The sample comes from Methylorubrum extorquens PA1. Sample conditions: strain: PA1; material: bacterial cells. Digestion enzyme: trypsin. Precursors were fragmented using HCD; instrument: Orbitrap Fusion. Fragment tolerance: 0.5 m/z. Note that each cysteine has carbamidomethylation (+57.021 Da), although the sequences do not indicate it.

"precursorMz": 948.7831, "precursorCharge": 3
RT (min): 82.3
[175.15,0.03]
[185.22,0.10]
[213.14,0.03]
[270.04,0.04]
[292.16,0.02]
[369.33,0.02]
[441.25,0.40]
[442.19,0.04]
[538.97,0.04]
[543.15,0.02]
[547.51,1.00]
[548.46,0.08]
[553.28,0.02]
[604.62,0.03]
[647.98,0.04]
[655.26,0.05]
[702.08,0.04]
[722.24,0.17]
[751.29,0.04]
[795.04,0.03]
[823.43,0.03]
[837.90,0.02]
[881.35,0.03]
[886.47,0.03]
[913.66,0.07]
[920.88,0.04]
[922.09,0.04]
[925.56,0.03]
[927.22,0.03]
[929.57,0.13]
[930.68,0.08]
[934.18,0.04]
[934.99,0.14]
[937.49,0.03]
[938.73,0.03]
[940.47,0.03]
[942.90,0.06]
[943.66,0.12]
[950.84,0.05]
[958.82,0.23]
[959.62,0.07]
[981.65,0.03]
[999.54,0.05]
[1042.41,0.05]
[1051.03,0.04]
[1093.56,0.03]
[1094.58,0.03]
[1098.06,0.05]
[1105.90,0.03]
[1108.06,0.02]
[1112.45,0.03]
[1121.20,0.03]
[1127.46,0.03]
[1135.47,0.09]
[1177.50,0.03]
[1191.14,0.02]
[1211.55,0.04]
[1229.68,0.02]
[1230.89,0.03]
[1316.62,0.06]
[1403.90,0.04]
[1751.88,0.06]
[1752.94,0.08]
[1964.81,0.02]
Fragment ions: nothing assigned
Shortlist: no reliable match
Neutral mass: 2843.327 Da